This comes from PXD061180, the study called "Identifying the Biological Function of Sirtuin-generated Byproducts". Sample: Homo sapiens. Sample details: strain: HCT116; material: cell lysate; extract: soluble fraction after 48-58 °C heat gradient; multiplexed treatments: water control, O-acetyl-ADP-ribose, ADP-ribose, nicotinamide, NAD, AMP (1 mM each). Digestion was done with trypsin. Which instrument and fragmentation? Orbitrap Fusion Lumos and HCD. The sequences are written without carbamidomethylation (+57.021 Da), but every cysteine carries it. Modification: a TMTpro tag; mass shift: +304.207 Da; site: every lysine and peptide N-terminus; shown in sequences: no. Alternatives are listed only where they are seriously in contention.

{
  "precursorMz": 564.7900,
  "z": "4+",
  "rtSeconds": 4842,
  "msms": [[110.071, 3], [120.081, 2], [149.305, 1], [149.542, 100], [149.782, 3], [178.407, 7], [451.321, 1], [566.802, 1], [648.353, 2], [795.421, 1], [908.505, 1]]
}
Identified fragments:
mz,ion
648.353,b3+ +DLD
795.421,b4+ +F
908.505,b5+ +L
566.802,b7++ +HS
110.071,immonium H
120.081,immonium F
ID: DLDFLHSVFQDQHLHT (prob. 0.90)
Mods: only the fixed ones | Formula: C96[13C]7H151N25[15N]2O30 | Calculated mass: 2255.1296 Da | Precursor error: +0.6 ppm | Backbone bonds with an ion: 4 of 15 | Protein's organism: Homo sapiens | Neutral mass: 2255.131 Da